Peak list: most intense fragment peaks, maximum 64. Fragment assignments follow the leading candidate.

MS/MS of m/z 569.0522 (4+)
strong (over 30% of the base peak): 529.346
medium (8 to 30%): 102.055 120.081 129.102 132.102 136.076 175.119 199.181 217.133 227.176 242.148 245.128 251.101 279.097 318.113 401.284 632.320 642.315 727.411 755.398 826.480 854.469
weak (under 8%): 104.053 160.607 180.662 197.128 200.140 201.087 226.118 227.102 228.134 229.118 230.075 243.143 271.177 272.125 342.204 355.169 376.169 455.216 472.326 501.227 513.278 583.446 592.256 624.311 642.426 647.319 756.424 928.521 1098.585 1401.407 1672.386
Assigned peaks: y1 at 132.102 | y5 at 632.320 | b5 at 642.315 | b6 at 755.398 | b7 at 854.469 | b9 at 1098.585 | b5-H2O at 624.311 | a1 at 102.055 | internal PFM at 376.169 | internal NKEE at 501.227 | Imm-M at 104.053 | Imm-F at 120.081
Peptide: ELRDQLVPFMEGLLNKEEI
P(correct): 0.90
Formula: C101H165N25O32S | Explained intensity: 23% | Backbone bonds with an ion: 6 of 18 | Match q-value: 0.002 | Precursor neutral mass: 2272.180 Da

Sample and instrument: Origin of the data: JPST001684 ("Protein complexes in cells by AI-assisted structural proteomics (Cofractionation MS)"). In terms of species, the sample is from Bacillus subtilis subsp. subtilis str. 168. Sample details: strain: 168. Protein digestion was performed with trypsin. Instrument used: Q Exactive.